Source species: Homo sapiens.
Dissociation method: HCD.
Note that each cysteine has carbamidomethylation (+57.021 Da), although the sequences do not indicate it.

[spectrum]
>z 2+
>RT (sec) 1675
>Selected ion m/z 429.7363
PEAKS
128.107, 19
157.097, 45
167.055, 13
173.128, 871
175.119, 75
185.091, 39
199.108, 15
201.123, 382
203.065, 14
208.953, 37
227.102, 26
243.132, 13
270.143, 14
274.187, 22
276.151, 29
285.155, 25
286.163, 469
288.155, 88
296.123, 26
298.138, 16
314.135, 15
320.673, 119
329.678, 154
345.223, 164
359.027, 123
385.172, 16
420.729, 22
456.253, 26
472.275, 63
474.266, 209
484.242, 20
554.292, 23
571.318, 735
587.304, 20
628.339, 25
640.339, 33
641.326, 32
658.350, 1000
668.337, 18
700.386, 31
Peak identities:
- 157.10: internal SP-CO
- 173.13: a2
- 175.12: y1
- 185.09: internal SP
- 199.11: internal PE-CO
- 201.12: b2
- 227.10: internal PE
- 270.14: b3-H2O
- 274.19: y2
- 286.16: y5 2+
- 288.16: b3
- 296.12: internal SPE-H2O
- 298.14: internal PEA
- 314.14: internal SPE
- 320.67: y6-H2O 2+
- 329.68: y6 2+
- 345.22: y3
- 385.17: internal SPEA
- 420.73: p-H2O 2+
- 456.25: y4-H2O
- 474.27: y4
- 554.29: y5-NH3
- 571.32: y5
- 640.34: y6-H2O
- 641.33: y6-NH3
- 658.35: y6
Proposed peptides:
- SLSPEAVR (very strong, 99%)
Modifications: none
Molecular formula: C36H63N11O13
Calculated mass: 857.4607 Da
Cleavages seen: 6 of 7
Source protein: Retinaldehyde-binding protein 1 (RLBP1, P12271)
Residues: 130-137
Species: Homo sapiens
Precursor neutral mass: 857.458 Da